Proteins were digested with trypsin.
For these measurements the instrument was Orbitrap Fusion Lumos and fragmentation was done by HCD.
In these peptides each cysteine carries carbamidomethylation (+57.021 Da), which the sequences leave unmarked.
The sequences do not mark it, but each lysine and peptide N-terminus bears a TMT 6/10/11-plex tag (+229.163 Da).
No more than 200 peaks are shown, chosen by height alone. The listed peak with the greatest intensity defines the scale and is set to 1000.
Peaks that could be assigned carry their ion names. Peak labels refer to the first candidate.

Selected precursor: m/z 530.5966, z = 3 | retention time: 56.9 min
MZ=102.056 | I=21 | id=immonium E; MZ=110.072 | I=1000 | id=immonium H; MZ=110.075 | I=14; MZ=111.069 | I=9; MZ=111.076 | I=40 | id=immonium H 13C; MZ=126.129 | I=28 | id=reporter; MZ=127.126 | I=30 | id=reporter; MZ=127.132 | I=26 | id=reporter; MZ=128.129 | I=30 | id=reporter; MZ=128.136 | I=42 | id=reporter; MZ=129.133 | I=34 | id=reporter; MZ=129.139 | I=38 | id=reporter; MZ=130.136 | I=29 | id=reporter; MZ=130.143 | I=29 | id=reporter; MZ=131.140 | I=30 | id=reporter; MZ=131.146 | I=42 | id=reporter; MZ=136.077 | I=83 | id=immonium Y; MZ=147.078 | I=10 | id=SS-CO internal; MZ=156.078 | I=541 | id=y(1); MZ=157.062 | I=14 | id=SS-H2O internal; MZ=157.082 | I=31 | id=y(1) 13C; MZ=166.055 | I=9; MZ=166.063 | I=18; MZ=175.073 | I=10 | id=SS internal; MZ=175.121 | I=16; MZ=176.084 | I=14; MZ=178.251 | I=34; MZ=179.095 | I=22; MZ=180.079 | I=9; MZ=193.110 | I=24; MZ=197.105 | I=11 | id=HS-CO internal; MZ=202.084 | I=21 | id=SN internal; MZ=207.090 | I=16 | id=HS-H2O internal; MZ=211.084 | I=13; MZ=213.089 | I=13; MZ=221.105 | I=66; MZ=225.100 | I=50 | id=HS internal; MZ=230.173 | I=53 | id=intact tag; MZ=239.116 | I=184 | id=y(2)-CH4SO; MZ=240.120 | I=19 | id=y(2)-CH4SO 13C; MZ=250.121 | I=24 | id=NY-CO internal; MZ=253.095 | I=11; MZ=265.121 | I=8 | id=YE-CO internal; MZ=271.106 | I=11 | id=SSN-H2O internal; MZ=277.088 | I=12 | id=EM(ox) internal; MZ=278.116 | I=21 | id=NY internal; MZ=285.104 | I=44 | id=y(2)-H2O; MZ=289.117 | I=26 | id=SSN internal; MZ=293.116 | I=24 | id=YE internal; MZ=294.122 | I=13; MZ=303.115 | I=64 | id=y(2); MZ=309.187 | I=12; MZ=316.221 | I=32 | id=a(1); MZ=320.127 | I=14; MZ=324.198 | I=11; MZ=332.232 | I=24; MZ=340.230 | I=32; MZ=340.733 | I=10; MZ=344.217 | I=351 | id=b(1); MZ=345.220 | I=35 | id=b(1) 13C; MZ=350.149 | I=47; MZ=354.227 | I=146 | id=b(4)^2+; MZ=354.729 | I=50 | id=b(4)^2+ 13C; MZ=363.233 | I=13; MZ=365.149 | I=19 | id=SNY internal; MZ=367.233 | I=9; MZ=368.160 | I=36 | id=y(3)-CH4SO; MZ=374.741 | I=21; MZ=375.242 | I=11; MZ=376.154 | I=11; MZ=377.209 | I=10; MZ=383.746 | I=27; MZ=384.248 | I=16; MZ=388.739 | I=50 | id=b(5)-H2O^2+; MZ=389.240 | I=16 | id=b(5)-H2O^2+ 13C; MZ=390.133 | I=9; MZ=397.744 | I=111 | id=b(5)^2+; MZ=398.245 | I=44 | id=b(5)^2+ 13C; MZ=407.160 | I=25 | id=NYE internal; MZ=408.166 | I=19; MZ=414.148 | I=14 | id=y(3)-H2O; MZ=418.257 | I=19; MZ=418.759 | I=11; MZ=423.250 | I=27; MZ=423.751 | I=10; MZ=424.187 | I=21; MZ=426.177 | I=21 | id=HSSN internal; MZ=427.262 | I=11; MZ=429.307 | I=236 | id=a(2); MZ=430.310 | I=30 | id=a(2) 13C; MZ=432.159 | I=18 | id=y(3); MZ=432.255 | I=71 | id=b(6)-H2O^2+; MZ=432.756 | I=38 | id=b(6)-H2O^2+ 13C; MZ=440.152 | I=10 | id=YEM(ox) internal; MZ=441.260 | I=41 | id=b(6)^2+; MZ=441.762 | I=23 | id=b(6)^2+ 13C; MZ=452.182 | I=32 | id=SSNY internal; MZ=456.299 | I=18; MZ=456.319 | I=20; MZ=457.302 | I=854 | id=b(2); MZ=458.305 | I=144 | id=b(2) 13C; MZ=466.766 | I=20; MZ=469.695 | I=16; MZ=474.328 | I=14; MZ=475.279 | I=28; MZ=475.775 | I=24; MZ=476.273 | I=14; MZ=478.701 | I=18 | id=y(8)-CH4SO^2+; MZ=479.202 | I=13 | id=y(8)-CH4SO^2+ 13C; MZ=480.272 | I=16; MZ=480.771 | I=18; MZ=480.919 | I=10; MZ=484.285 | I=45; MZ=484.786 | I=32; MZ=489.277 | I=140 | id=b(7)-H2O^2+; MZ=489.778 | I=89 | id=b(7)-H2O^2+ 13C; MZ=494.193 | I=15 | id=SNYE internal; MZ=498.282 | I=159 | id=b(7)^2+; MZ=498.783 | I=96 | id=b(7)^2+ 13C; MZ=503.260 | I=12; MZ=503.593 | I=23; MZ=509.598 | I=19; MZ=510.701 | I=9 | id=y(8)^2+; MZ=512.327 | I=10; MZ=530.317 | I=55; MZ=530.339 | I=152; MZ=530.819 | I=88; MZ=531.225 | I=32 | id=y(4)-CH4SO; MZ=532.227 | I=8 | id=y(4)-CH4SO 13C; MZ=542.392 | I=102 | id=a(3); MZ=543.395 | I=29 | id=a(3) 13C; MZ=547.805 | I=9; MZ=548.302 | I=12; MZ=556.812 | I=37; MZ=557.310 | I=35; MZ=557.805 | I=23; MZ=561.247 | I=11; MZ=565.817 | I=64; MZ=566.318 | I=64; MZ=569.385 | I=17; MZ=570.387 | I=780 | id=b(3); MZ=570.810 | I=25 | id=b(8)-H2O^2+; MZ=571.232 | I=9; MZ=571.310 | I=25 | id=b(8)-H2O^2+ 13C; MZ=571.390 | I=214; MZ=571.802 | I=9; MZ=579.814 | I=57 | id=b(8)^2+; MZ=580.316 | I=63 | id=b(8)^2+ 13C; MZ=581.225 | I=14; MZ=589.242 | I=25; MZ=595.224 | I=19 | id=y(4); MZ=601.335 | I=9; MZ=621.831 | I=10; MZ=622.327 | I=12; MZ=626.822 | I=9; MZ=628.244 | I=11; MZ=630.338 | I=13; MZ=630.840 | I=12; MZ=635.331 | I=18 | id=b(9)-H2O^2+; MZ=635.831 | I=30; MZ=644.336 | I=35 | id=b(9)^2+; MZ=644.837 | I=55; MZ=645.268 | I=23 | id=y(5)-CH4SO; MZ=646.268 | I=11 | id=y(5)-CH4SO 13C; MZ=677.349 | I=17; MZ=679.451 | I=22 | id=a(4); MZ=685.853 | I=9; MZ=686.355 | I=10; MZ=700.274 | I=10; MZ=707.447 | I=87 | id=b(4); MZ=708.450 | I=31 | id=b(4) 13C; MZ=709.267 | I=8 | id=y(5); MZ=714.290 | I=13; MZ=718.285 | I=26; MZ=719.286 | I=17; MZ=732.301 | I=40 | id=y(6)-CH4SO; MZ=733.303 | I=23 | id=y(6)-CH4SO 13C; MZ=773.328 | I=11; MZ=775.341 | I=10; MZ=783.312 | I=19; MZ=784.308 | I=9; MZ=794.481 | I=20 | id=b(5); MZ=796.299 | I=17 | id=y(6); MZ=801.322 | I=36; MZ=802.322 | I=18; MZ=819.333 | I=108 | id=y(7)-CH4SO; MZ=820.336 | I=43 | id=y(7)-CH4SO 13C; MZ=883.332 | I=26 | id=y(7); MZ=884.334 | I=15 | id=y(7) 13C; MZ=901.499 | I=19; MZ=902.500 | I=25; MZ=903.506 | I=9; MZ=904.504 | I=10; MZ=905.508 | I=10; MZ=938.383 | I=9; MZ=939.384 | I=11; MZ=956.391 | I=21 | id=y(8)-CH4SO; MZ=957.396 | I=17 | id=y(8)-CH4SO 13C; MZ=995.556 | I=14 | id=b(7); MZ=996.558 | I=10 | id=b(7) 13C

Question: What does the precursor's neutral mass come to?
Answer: (m/z − 1.00728) × 3 = 1588.768 Da.

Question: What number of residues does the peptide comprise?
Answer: The peptide is 11 residues long.

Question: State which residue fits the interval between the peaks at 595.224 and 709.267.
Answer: The gap comes to 114.043. The residue that fits is asparagine (N), residue mass 114.043.

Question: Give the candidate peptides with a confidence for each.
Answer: NLIHSSNYEM(ox)H, 0.99

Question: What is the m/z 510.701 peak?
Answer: m/z 510.701 corresponds to y(8)^2+, i.e. the last 8 residues (HSSNYEMH), charge 2+.

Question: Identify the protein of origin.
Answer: Sigma54 specific transcriptional regulator, Fis family (Dhaf_1900, B8FQQ1), residues 105 to 115.